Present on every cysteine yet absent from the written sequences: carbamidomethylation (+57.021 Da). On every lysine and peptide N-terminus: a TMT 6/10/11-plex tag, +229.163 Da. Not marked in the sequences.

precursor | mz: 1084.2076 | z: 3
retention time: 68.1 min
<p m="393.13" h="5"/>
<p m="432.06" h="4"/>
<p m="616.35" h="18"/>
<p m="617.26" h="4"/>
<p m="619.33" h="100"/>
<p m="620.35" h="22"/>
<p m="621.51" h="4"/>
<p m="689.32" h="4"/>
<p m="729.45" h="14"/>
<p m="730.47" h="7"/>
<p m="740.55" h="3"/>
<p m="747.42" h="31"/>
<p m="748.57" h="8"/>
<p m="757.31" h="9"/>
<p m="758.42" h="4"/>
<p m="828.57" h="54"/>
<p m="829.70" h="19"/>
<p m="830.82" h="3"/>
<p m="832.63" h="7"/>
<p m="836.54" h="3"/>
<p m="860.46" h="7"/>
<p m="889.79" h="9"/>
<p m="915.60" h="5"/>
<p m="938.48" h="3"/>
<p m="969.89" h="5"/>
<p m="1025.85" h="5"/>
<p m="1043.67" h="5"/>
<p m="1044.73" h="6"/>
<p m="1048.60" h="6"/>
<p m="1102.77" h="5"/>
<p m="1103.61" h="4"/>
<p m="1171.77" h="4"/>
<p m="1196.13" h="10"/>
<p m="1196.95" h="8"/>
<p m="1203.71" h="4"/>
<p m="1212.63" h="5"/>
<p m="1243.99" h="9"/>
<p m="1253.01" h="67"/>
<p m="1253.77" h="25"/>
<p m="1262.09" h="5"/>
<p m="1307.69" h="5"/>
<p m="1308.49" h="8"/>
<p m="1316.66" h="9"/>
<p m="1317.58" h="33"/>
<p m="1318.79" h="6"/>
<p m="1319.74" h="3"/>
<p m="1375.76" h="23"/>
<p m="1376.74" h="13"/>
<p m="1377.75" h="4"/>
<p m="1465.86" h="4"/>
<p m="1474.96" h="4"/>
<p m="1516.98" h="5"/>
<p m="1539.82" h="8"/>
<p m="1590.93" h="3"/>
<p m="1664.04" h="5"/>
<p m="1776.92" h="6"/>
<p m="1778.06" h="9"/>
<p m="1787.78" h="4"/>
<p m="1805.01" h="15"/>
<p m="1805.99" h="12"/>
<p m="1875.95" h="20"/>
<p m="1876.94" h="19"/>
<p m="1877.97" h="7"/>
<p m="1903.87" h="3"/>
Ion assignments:
y3 393.13
y5 619.33
y6 747.42
y7 860.46
y10 1203.71
y12 1375.76
y23(2+) 1262.09
b4 616.35
b5 729.45
b6 828.57
b7 915.60
b8 1043.67
b10 1171.77
b14(2+) 832.63
b15 1776.92
b16 1875.95
b16(2+) 938.48
b21(2+) 1196.13
b22(2+) 1253.01
b23(2+) 1316.66
b23-H2O(2+) 1307.69
b22-H2O(2+) or b22-NH3(2+) 1243.99
b4 isotope 617.26
y5 isotope 620.35
b5 isotope 730.47
y6 isotope 748.57
b6 isotope 829.70
y12 isotope 1376.74
b16 isotope 1876.94
Interpretation: SDAILVSQGADDDFLVGDTNQLQPEAFR [99%]
PTMs: only the fixed ones
Chemical formula: C138[13C]4H221N36[15N]O50
Calculated mass: 3249.5993 Da
Precursor mass error: +0.5 ppm
Bonds covered: 14 of 27
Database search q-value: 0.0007
Species: Pelagomonas calceolata
Precursor neutral mass: 3249.601 Da
Order taken from the database: S1-I4, G9-A10, D11-F14, G17-D18, T19-Q21, P24-E25, A26-R28

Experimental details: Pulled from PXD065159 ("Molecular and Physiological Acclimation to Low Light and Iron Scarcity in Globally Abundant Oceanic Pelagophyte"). Biological source: Pelagomonas calceolata. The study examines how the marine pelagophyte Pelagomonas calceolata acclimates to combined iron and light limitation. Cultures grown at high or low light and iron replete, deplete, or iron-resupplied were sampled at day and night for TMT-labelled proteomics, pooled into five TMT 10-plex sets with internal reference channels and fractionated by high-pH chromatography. Recorded for this sample: strain: CCMP1756; material: cells; medium: Aquil synthetic seawater; mixed conditions: iron replete, deplete and resupply at high and low light, day and night, plus pooled reference; fraction: 3. Digested with trypsin. Fragmentation: CID; instrument: LTQ Orbitrap Velos. Fragments were measured at unit resolution, so match them within 0.5 m/z.